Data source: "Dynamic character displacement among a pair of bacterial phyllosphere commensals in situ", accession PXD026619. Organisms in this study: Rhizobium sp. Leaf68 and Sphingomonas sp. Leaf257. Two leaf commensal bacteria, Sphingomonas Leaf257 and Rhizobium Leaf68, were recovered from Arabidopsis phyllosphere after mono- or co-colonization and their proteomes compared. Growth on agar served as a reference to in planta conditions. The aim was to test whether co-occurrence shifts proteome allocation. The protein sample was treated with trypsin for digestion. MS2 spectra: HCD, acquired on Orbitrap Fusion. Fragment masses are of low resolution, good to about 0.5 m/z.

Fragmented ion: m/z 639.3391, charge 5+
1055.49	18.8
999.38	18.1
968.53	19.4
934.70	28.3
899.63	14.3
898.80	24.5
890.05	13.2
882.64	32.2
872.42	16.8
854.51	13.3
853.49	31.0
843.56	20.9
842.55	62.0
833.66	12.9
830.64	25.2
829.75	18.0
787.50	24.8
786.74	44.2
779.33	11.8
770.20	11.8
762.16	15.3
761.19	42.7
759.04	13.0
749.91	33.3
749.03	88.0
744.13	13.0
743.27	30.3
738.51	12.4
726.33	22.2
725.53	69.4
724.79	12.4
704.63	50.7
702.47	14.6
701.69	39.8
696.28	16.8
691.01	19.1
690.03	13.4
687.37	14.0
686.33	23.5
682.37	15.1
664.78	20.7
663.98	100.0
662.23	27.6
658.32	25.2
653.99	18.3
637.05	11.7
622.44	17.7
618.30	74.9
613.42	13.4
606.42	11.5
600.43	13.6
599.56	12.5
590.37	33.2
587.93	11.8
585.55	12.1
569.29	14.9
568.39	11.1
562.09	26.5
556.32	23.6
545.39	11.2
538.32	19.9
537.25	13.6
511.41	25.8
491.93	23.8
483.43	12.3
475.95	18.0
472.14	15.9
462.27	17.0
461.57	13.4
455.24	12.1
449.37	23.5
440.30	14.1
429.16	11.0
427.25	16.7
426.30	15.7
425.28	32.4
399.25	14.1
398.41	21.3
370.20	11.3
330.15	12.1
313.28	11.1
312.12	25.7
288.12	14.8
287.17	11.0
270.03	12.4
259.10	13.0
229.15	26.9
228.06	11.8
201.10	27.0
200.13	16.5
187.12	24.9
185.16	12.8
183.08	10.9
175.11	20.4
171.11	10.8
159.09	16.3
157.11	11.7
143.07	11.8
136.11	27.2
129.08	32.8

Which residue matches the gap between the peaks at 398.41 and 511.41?
The residue mass of leucine or isoleucine (L/I) is 113.08, which matches the gap of 113.00.

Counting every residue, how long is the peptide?
30 residues.

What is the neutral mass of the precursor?
That works out to 3191.659 Da: (m/z − 1.00728) × 5.

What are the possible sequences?
* KVAVIGGGNTAVEEALYLTNHSDDVTLIHR - almost certain

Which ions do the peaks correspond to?
136.11 (imm. Y), 175.11 (y1), 200.13 (a2 or b4++), 228.06 (b2), 312.12 (y2), 398.41 (b4), 425.28 (y3), 449.37 (b10++), 511.41 (b5), 538.32 (y4), 568.39 (b6), 682.37 (b8), 704.63 (y12++), 738.51 (y6), 761.19 (y13++), 842.55 (y14++), 853.49 (y7), 854.51 (y7 M+1), 934.70 (y16++), 968.53 (y8 or b11), 1055.49 (y9)

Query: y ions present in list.
y1, y2, y3, y4, y6, y7, y9, y12, y13, y14 and y16.

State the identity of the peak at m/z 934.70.
The peak at m/z 934.70 is the ion y16++, which here means the last 16 residues (ALYLTNHSDDVTLIHR), charge 2+.